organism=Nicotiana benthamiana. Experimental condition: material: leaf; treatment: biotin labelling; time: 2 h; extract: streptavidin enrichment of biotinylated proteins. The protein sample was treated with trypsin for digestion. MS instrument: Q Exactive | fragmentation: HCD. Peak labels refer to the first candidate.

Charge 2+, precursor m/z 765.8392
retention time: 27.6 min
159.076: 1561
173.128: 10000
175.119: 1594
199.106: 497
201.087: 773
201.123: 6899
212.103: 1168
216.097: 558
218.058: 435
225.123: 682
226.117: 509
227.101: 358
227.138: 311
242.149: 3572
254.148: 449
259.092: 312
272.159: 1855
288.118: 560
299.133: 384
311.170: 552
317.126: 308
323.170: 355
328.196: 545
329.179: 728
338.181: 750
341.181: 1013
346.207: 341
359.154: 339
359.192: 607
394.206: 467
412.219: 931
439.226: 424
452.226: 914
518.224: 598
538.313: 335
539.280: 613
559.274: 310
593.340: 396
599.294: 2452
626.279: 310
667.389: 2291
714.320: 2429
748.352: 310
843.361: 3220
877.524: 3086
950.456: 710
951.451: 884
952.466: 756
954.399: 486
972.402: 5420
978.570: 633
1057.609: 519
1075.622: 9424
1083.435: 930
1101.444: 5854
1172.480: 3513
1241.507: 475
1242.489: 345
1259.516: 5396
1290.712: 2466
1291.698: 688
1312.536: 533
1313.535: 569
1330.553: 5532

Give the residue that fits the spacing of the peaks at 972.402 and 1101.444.
The difference is 129.042, which corresponds to glutamate (E), residue mass 129.043.

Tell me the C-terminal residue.
Arginine [R].

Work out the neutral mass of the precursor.
Mass (neutral) 1529.664 Da, computed as (m/z − 1.00728) × 2.

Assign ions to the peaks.
y1 = 175.119 | y2 = 338.181 | y3 = 452.226 | y4 = 599.294 | y5 = 714.320 | y6 = 843.361 | y7 = 972.402 | y8 = 1101.444 | y9 = 1172.480 | y10 = 1259.516 | y11 = 1330.553 | b2 = 201.123 | b3 = 272.159 | b4 = 359.192 | b6 = 559.274 | y7-H2O = 954.399 | y8-H2O = 1083.435 | y10-H2O = 1241.507 | y10-NH3 = 1242.489 | y11-H2O = 1312.536 | y11-NH3 = 1313.535 | b3-H2O = 254.148 | b4-H2O = 341.181 | b5-H2O = 412.219 | a2 = 173.128 | internal AS = 159.076 | internal AE = 201.087 | internal EE = 259.092 | internal SAE = 288.118 | internal ASAE = 359.154

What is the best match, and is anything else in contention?
SIASAEEEDFNYR, 99%

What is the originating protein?
Photosystem II stability/assembly factor (LOC104218441, A0A1U7VZ06, Nicotiana sylvestris), residues 128 to 140 (not unique: other genes encoding it, 2).

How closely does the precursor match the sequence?
theoretical_mz=765.8390; error=+0.3 ppm.

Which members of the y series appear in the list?
y1, y2, y3, y4, y5, y6, y7, y8, y9, y10 and y11.

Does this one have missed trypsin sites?
There are none.